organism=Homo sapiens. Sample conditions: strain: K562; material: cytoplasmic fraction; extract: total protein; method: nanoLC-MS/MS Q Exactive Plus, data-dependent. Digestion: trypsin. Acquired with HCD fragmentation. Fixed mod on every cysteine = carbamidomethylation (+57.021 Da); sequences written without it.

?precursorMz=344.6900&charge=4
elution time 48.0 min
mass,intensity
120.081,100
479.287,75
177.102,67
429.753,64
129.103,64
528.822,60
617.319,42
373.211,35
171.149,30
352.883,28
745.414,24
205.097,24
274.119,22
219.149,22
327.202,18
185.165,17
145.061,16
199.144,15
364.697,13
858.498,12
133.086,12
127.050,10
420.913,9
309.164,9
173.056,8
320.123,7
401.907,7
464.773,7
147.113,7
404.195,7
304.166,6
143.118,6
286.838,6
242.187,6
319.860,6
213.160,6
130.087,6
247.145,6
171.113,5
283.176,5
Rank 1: N[Deamidated]GFVVLKGRPCK
Confidence: probable
Elemental formula: C61H102N18O16S
Precursor mass error: -9.6 ppm
Bonds covered: 9 of 11
Observed mass: 1374.731 Da
Residues the ladder does not order: G8-R9, P10-C11
Matched peaks: 120.081: imm. F, 129.103: y(1)-H2O, 130.087: y(1)-NH3, 145.061: a(2), 147.113: y(1), 171.149: internal VV-CO, 173.056: b(2), 177.102: internal GF-CO, 185.165: internal VL-CO, 199.144: internal VV, 205.097: internal GF, 213.160: internal VL, 219.149: internal FV-CO, 242.187: internal LK, 247.145: internal FV, 286.838: y(7)+++, 304.166: internal GFV, 309.164: y(5)++, 319.860: y(8)+++, 320.123: b(3), 352.883: y(9)+++, 364.697: y(6)-NH3++, 373.211: y(6)++, 401.907: y(10)+++, 404.195: y(3), 420.913: y(11)+++, 429.753: y(7)++, 479.287: y(8)++, 528.822: y(9)++, 617.319: y(5), 745.414: y(6), 858.498: y(7)